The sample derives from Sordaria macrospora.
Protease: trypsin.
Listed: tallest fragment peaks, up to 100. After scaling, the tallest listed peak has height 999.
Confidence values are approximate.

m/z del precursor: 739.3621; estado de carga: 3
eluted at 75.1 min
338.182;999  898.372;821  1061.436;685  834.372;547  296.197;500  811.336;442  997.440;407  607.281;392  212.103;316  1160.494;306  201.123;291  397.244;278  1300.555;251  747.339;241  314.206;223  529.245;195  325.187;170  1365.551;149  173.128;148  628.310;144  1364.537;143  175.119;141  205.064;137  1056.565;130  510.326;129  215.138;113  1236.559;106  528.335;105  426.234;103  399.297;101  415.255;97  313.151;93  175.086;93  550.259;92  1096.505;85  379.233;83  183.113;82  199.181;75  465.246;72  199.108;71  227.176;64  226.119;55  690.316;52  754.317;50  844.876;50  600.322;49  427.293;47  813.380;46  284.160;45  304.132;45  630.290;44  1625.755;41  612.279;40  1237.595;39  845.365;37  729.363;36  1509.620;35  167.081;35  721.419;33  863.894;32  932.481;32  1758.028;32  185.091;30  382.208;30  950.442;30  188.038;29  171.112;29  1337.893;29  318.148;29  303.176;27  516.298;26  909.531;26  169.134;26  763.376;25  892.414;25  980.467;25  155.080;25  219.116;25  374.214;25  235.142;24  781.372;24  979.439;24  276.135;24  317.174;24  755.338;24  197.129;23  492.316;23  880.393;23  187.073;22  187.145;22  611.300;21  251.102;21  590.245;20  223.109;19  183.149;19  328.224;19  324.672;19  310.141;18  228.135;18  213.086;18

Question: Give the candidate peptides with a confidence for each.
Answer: {"ISLITPNIGM(ox)VYSGM(ox)GPDYR": 0.99}

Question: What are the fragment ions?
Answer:
GP internal	155.080
IG internal	171.112
a2	173.128
y1	175.119
b2-H2O	183.113
PD-CO internal	185.091
IT-CO internal	187.145
IT-H2O internal	197.129
TP internal	199.108
LI-CO internal	199.181
b2	201.123
GM(ox) internal	205.064
PN internal	212.103
PD internal	213.086
IT internal	215.138
YS-CO internal	223.109
LI internal	227.176
NI internal	228.135
YS internal	251.102
b3-H2O	296.197
GM(ox)V internal	304.132
TPN internal	313.151
b3	314.206
IGM(ox) internal	318.148
PNI internal	325.187
LIT internal	328.224
y2	338.182
PNIG internal	382.208
a4	399.297
SLIT internal	415.255
ITPN internal	426.234
b4	427.293
b5-H2O	510.326
b5	528.335
PNIGM(ox) internal	529.245
y4	550.259
y5	607.281
PNIGM(ox)V internal	628.310
y6-CH4SO	690.316
b7-H2O	721.419
y7-CH4SO	747.339
y6	754.317
y7	811.336
y8-CH4SO	834.372
y15^2+	844.876
y8	898.372
b9	909.531
y9-CH4SO	997.440
b10	1056.565
y9	1061.436
y10-CH4SO	1096.505
y10	1160.494
y12-CH4SO	1300.555
y12	1364.537
y12 isotope	1365.551

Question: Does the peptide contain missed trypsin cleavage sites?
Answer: No missed sites.

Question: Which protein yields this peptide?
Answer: Proteasome subunit alpha type (SMACR_06755, A0A8S8ZT95), residues 64 to 83.